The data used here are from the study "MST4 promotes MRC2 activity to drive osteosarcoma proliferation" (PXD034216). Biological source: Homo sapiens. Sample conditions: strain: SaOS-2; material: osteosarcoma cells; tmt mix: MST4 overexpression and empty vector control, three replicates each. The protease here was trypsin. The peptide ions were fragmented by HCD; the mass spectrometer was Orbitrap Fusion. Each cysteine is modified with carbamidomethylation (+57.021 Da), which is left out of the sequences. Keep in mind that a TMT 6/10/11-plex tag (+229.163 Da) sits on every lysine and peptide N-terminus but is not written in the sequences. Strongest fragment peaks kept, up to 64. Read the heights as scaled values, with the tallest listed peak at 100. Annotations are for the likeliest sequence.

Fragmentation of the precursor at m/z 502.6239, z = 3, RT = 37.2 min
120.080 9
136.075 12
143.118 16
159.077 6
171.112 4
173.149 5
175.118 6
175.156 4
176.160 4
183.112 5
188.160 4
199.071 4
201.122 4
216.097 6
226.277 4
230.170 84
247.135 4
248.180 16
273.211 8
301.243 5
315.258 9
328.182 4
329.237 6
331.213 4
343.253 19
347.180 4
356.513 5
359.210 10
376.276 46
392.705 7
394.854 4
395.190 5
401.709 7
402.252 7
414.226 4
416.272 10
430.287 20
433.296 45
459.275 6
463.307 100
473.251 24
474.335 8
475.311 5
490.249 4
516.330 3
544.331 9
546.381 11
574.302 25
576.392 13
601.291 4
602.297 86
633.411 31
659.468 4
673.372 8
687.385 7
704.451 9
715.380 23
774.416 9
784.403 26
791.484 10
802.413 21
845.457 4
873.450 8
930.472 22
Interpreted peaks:
* 376.28 = y1
* 463.31 = y2
* 576.39 = y3
* 633.41 = y4
* 704.45 = y5
* 791.48 = y6
* 359.21 = b1
* 473.25 = b2
* 602.30 = b3
* 715.38 = b4
* 802.41 = b5
* 873.45 = b6
* 930.47 = b7
* 784.40 = b5-H2O
* 574.30 = a3
* 687.39 = a4
* 774.42 = a5
* 845.46 = a6
* 143.12 = int. GL-CO
* 159.08 = int. SA
* 171.11 = int. GL
* 183.11 = int. LS-H2O
* 201.12 = int. LS
* 216.10 = int. SAG
* 230.17 = whole tag
Match: ENELSAGLSK
Probability correct: 99%
Molecular formula: C59[13C]8H114N14[15N]2O22 | Calculated monoisotopic mass: 1504.8503 Da | Mass error: -0.3 ppm | Explained intensity: 66% | Organism: Homo sapiens | Residues the ladder does not order: none